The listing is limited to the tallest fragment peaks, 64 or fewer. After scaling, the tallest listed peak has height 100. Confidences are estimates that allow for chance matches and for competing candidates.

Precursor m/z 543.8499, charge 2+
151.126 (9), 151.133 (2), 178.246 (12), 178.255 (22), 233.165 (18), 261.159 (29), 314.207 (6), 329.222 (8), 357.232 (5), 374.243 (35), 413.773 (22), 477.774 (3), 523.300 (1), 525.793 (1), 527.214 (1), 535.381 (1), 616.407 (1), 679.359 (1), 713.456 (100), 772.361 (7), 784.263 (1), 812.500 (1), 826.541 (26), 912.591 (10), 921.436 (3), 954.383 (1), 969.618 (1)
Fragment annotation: y6 (616.407), y7 (713.456), y7²⁺ (357.232), y8 (826.541), y8²⁺ (413.773), b2 (261.159), b3 (374.243), b8 (912.591), b9 (969.618), a2 (233.165)
Top hit: FLLPIKTVGV
ID confidence: high
Calculated monoisotopic mass: 1085.6849 Da
Bond coverage: 5 of 9
Protein: GMP synthase [glutamine-hydrolyzing] (GMPS, P49915)
Taxon: Homo sapiens
Neutral mass: 1085.685 Da
Residues whose order the peaks leave open: F1-L2, I5-V8

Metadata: Sample from Homo sapiens. The sample: strain: JY cell line. Was there a digestion step? No, the peptides were measured without protease treatment. Peptide fragmentation: CID.